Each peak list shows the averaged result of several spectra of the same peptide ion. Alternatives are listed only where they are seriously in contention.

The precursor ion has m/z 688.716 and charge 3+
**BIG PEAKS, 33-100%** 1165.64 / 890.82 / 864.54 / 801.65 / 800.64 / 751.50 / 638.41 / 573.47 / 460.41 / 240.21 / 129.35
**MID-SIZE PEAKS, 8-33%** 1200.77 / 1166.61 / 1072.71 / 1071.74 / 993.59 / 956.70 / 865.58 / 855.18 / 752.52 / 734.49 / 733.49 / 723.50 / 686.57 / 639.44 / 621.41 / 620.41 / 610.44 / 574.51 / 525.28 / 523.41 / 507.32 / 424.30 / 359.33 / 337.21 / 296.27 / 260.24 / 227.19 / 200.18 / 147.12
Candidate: DNGHTLLLEDGVNLLTVIK
Reliability: confident
Competing matches: none close
Chemical formula: C91H154N24O30
Monoisotopic mass: 2063.1263 Da
Explained intensity: 79%
Peak annotations: 147.12: y1 | 260.24: y2 | 359.33: y3 | 424.30: b4 | 460.41: y4 | 507.32: b5-H2O | 525.28: b5 | 573.47: y5 | 574.51: y5+i | 610.44: a6 | 620.41: b6-H2O | 621.41: b6-H2O+i | 638.41: b6 | 639.44: b6+i | 686.57: y6 | 723.50: a7 | 733.49: b7-H2O | 751.50: b7 | 752.52: b7+i | 800.64: y7 | 801.65: y7+i | 864.54: b8 | 865.58: b8+i | 956.70: y9 | 993.59: b9 | 1071.74: y10 | 1072.71: y10+i | 1165.64: b11 | 1166.61: b11+i | 1200.77: y11

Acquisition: The sample analysed here came from Zea mays. Fragmentation type: HCD. MS2 resolution: low (0.5 m/z tolerance).